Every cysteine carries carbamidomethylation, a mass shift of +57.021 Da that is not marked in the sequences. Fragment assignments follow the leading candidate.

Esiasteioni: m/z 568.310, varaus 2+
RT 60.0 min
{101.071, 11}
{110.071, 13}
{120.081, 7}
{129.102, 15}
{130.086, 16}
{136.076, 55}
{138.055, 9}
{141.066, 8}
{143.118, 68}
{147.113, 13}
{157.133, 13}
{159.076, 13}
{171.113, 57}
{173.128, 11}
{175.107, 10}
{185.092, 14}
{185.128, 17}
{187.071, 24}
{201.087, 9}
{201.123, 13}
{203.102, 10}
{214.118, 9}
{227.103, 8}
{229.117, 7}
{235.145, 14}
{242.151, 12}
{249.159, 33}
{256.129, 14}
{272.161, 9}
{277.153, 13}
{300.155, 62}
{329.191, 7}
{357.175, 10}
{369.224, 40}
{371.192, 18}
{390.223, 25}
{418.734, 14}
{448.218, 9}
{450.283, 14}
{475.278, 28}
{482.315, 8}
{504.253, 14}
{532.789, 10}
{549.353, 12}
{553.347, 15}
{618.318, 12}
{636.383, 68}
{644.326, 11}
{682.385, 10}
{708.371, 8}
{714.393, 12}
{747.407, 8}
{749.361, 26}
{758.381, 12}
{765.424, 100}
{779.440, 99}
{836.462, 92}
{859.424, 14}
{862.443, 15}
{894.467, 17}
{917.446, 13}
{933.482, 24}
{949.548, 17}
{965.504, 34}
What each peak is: 147.113 (y1+ +K); 450.283 (y3+ +FR); 549.353 (y4+ +V); 636.383 (y5+ +S); 765.424 (y6+ +E); 836.462 (y7+ +A); 418.734 (y7++); 949.548 (y8+ +L); 475.278 (y8++); 532.789 (y9++ +D); 187.071 (b2+ +AD); 300.155 (b3+ +L); 371.192 (b4+ +A); 129.102 (y1-H2O+); 130.086 (y1-NH3+); 747.407 (y6-H2O+); 159.076 (a2+); 272.161 (a3+); 120.081 (imm. F)
Shortlist:
* ADLAESVFRK: 99%
Modified residues: none
Cleavages seen: 8 of 9
Measured neutral mass: 1134.605 Da
Order taken from the database: F8-R9
Likely co-fragmented peptide: AVADPEALPPR/2 at m/z 568.31, with 171.113 (b2+); 242.151 (b3+); 357.175 (b4+); 369.224 (y3+); 553.347 (y5+); 682.385 (y6+); 779.440 (y7+); 894.467 (y8+); 965.504 (y9+)

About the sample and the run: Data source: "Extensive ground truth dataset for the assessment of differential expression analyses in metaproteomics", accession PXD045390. Proteolytic enzyme: trypsin. Spectra from Orbitrap Exploris 480, fragmentation method HCD.